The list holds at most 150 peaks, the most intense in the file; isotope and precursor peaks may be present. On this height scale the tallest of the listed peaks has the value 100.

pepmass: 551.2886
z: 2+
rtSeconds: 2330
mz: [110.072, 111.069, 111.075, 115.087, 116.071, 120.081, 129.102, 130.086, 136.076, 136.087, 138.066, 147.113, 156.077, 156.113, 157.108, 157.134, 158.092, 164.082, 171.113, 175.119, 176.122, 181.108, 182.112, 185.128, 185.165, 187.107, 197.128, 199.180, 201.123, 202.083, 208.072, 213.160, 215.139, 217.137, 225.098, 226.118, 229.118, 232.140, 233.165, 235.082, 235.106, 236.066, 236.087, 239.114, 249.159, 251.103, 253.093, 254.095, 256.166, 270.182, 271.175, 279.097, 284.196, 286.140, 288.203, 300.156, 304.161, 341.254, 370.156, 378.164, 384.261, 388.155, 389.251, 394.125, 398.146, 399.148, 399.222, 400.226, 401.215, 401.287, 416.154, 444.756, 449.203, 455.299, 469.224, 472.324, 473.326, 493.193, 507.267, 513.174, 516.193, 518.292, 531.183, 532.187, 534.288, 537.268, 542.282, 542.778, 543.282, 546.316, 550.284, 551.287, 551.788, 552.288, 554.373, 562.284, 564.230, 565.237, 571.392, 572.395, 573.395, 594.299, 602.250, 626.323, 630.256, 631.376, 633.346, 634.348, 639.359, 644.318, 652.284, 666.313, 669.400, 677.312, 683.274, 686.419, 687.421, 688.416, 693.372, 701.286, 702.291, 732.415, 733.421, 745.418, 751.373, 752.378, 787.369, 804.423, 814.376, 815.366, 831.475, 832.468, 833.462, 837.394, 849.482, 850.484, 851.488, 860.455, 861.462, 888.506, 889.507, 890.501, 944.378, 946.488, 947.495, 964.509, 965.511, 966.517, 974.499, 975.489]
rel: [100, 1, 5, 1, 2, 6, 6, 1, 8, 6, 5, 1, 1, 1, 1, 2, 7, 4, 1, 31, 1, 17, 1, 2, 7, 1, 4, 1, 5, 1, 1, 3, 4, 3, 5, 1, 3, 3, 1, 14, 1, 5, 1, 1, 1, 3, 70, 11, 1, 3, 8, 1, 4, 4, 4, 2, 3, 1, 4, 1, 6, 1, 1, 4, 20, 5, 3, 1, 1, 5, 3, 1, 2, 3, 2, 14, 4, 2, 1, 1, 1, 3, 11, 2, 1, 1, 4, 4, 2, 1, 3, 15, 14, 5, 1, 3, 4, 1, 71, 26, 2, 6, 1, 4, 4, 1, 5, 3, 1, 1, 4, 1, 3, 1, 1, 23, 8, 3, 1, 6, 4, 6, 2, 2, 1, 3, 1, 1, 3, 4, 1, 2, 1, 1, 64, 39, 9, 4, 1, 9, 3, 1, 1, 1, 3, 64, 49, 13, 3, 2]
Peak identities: 110.072 imm(H) | 571.392 y5 | 253.093 b2 | 964.509 y8 | 849.482 y7 | 965.511 y8 M+1 | 850.484 y7 M+1 | 175.119 y1 | 572.395 y5 M+1 | 686.419 y6 | 398.146 b3-H2O | 551.287 prec++ | 235.082 b2-H2O | 472.324 y4 | 551.788 prec++ M+1 | 966.517 y8 M+2 | 531.183 b4 | 254.095 b2 M+1 | 851.488 y7 M+2 | 687.421 y6 M+1 | 136.076 imm(Y) | 271.175 y2-NH3 | 158.092 y1-NH3 | 701.286 b6 | 384.261 y3-NH3 | 399.148 b3-H2O M+1 | 111.075 imm(H) M+1 | 552.288 prec++ M+2 | 225.098 a2 | 401.287 y3 | 473.326 y4 M+1 | 288.203 y2 | 542.778 prec-NH3++ | 630.256 b5 | 394.125 int. DYD | 702.291 b6 M+1 | 286.140 int. DVA | 284.196 int. VAL | 542.282 prec-H2O++ | 814.376 b7 | 455.299 y4-NH3 | 416.154 b3 | 399.222 int. DVAL | 251.103 int. DY-CO | 449.203 int. YDVA | 185.128 int. AL | 532.187 b4 M+1 | 157.134 int. AL-CO | 573.395 y5 M+2 | 543.282 prec-NH3++ M+1 | 493.193 int. DYDV | 378.164 int. YDV | 176.122 y1 M+1 | 513.174 b4-H2O | 279.097 int. DY | 683.274 b6-H2O | 171.113 int. VA | 157.108 y1-H2O | 831.475 y7-H2O | 400.226 int. DVAL M+1 | 236.087 b2-H2O M+1
First choice: HDYDVALLR - near certain, 99%
Mods: none | Monoisotopic mass: 1100.5615 Da | Precursor mass error: +1.1 ppm | Share of listed intensity explained: 78% | Source protein: Transmembrane protease serine 5 (TMPRSS5, Q9H3S3) | Position in protein: 305-313 | Taxon: Homo sapiens | Residues whose order the peaks leave open: none

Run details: The analysed material came from Homo sapiens. Fragmentation = HCD.